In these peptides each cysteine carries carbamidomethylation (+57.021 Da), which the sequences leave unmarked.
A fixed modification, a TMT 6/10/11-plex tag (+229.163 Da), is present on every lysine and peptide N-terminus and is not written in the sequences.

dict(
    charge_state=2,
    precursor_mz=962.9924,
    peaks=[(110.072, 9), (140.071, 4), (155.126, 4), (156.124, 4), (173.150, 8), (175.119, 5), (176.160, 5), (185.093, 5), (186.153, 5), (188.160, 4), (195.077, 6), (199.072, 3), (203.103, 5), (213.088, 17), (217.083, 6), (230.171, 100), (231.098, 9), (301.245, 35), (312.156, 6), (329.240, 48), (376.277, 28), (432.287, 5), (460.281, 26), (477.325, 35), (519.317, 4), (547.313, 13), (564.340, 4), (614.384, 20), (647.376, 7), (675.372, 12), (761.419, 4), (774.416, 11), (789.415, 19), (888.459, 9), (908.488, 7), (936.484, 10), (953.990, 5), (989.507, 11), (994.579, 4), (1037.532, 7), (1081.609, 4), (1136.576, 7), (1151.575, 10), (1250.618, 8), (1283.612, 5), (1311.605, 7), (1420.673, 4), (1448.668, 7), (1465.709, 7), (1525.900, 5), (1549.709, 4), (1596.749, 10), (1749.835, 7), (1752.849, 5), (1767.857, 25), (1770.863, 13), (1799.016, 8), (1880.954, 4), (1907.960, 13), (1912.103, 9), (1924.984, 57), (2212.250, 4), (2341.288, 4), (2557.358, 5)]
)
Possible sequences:
- VMSQNFTNCHTK (secure, 99%)
Molecular formula: C76[13C]8H135N21[15N]2O24S2; Theoretical neutral mass: 1923.9701 Da; Mass error: +0.1 ppm; Explained intensity: 72%; Bond coverage: 11 of 11; Protein's organism: Homo sapiens; Order taken from the database: none
Matched peaks: 376.277: y1; 477.325: y2; 614.384: y3; 774.416: y4; 888.459: y5; 989.507: y6; 1136.576: y7; 1250.618: y8; 1465.709: y10; 1596.749: y11; 329.240: b1; 460.281: b2; 547.313: b3; 675.372: b4; 789.415: b5; 936.484: b6; 1037.532: b7; 1151.575: b8; 1311.605: b9; 1448.668: b10; 1549.709: b11; 301.245: a1; 432.287: a2; 519.317: a3; 647.376: a4; 761.419: a5; 908.488: a6; 1283.612: a9; 1420.673: a10; 953.990: prec-H2O++; 1924.984: prec; 110.072: imm(H); 230.171: cleaved tag

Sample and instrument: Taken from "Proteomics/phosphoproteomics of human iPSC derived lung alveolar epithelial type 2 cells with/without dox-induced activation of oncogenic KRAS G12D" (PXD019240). The sample was sourced from Homo sapiens. The sample: strain: iPSC line with NKX2-1 GFP and SFTPC tdTomato reporters; material: iPSC-derived alveolar epithelial type 2 cells; genotype: doxycycline-inducible KRAS G12D in AAVS1; extract: whole proteome; tmt mix: doxycycline vs vehicle. Cleaved with trypsin. Spectra from Q Exactive HF-X. The peak lists were processed by MaxQuant, which moves fragments of known charge to their 1+ m/z.